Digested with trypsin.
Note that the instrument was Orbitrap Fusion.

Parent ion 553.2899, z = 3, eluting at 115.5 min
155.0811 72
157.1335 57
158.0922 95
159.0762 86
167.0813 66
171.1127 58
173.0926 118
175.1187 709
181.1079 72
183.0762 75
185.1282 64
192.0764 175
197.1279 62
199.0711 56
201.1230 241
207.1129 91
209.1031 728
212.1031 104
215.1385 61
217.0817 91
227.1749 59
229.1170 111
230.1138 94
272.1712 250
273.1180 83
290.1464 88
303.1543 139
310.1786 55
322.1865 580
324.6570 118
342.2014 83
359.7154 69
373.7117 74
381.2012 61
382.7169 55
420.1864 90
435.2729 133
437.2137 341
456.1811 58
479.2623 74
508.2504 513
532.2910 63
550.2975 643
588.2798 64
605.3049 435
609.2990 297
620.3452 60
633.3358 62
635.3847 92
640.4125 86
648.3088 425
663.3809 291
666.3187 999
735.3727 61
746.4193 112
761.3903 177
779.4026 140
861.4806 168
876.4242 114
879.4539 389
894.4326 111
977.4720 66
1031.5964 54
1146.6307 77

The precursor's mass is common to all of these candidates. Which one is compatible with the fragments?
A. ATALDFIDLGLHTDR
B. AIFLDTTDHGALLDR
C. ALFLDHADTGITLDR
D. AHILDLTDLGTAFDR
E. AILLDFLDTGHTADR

D: AHILDLTDLGTAFDR.

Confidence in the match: confident, 99%
Marked peaks: y6 = 666.3187, b2 = 209.1031, y1 = 175.1187, b5 = 550.2975, b3 = 322.1865, y4 = 508.2504, y6-H2O = 648.3088, b8 = 879.4539, y3 = 437.2137, y5 = 609.2990, b6 = 663.3809, int. LD-CO = 201.1230, y7-H2O = 761.3903, y7 = 779.4026, b4 = 435.2729, int. TA = 173.0926, y6-H2O++ = 324.6570, y8-H2O = 876.4242, b7-H2O = 746.4193, int. LD = 229.1170, y8 = 894.4326, int. GTA-H2O = 212.1031, y1-NH3 = 158.0922, int. GTA = 230.1138, a6 = 635.3847, int. TD = 217.0817, y3-NH3 = 420.1864, y2 = 290.1464, int. GT = 159.0762, y2-NH3 = 273.1180, int. ILD = 342.2014, b7-H2O++ = 373.7117, int. HILD = 479.2623, a2 = 181.1079, int. TA-H2O = 155.0811, y9-H2O = 977.4720, b5-H2O = 532.2910, int. LT-H2O = 197.1279, int. LT = 215.1385, y7-H2O++ = 381.2012, int. IL = 227.1749, int. LG = 171.1127, int. TD-H2O = 199.0711, b7++ = 382.7169